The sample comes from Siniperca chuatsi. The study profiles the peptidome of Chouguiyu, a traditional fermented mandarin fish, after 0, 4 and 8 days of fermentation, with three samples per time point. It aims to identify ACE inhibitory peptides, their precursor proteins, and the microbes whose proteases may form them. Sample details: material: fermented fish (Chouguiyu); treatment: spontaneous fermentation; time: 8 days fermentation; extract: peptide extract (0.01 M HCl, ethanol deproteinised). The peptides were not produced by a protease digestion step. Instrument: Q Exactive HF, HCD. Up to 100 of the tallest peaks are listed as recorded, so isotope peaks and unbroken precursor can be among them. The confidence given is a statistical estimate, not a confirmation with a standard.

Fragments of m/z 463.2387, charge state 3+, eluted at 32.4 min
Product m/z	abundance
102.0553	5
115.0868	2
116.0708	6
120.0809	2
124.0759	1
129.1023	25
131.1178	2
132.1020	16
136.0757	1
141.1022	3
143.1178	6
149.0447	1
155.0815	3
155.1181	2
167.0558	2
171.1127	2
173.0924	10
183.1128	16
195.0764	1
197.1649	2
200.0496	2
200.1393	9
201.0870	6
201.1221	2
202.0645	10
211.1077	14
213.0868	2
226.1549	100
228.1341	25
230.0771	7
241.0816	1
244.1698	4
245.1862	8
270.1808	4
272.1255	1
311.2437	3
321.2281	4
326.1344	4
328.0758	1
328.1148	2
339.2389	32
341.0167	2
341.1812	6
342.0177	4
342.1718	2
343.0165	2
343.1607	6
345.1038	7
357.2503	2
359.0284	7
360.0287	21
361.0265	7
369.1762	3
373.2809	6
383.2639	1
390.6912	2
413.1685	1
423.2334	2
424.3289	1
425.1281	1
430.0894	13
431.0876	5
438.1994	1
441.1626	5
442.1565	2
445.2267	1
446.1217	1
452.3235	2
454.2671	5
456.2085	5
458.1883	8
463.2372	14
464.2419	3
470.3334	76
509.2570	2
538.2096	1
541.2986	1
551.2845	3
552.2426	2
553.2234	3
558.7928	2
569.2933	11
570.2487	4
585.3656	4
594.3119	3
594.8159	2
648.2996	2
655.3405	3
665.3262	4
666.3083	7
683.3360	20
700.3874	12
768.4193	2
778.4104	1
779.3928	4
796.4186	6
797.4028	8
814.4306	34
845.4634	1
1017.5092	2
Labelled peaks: y6+ = 845.46 | y6++ = 423.23 | y8+ +GD = 1017.51 | y8++ = 509.26 | y9++ +V = 558.79 | y10++ +A = 594.31 | b2+ +AE = 201.09 | b3+ +A = 272.13 | a2+ = 173.09 | precursor+++ = 463.24 | imm(E) = 102.06 | y10++ 13C = 594.82
Suggested sequence: AEAVGDWRKNIE, 90%
Molecular formula: C60H94N18O20 | Monoisotopic mass: 1386.6892 Da | Precursor mass error: +3.7 ppm | Explained intensity: 7% | Source protein: Troponin I (B9VJM2) | Protein positions: 148-159